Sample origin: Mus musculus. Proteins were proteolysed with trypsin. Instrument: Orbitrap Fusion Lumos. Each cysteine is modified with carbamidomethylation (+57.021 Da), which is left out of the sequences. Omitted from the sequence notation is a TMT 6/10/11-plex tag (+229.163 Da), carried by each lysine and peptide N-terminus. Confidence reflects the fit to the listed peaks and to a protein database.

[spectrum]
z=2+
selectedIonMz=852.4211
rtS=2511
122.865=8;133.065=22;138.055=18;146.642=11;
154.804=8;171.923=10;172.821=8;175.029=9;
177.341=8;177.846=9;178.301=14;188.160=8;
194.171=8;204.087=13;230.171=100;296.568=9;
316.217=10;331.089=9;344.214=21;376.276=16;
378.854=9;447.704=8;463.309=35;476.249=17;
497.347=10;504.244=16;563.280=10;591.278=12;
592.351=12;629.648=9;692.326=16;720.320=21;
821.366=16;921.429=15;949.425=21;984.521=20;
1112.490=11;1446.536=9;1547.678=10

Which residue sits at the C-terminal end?
K (lysine).

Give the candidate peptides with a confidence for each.
1. NCSETQYESK 0.99

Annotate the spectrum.
* 230.171 = intact tag
* 463.309 = y2
* 949.425 = b6
* 720.320 = b4
* 344.214 = b1
* 984.521 = y6
* 476.249 = a2
* 821.366 = b5
* 692.326 = a4
* 504.244 = b2
* 376.276 = y1
* 921.429 = a6
* 591.278 = b3
* 592.351 = y3
* 1112.490 = b7
* 563.280 = a3
* 316.217 = a1

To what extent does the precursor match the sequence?
With a calculated m/z of 852.4192, the error comes to +2.3 ppm.

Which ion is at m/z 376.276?
Peak m/z 376.276 -> y1: the last residue (K), charge 1+.